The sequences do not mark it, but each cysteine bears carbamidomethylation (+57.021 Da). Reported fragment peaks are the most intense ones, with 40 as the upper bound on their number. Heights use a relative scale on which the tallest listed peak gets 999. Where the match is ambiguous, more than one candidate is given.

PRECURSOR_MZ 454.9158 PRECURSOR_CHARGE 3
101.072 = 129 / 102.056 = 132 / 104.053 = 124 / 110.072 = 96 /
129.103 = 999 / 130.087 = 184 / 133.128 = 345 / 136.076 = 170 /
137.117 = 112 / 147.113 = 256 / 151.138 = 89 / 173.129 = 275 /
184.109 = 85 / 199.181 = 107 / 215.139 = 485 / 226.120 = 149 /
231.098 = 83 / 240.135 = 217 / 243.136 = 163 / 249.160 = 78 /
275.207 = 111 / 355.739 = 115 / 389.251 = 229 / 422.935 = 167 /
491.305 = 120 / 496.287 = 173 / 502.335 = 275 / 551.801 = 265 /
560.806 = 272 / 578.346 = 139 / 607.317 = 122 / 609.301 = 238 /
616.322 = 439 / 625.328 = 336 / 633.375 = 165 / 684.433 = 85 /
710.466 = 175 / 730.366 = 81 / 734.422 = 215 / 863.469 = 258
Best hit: LEEKETMLNKK [very high, 99%]
Modifications: none
Molecular formula: C58H103N15O20S
Matched intensity: 64%
Bond coverage: 10 of 10
Protein: ELKS/Rab6-interacting/CAST family member 1 (ERC1, Q8IUD2)
Organism: Homo sapiens
Precursor neutral mass: 1361.726 Da
Stretches of unproven order: none
Explained peaks: imm. E (102.06) | imm. M (104.05) | y1-H2O (129.10) | y1-NH3 (130.09) | y1 (147.11) | a2 (215.14) | int. ET (231.10) | b2 (243.14) | y2 (275.21) | y3 (389.25) | y8^2 (496.29) | y4 (502.34) | y9-H2O^2 (551.80) | y9^2 (560.81) | y10-H2O^2 (616.32) | y10^2 (625.33) | y5 (633.38) | b6 (730.37) | y6 (734.42) | y7 (863.47)

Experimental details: Origin (species): Homo sapiens. Experimental condition: extract: whole proteome; method: triplex SILAC (light/medium/heavy), basic reversed-phase fractionation, Q Exactive; silac mix: light DMSO, medium lenalidomide 1 uM, heavy lenalidomide 10 uM; fraction: 12. Digestion of the proteins employed trypsin. Precursor fragmentation: HCD.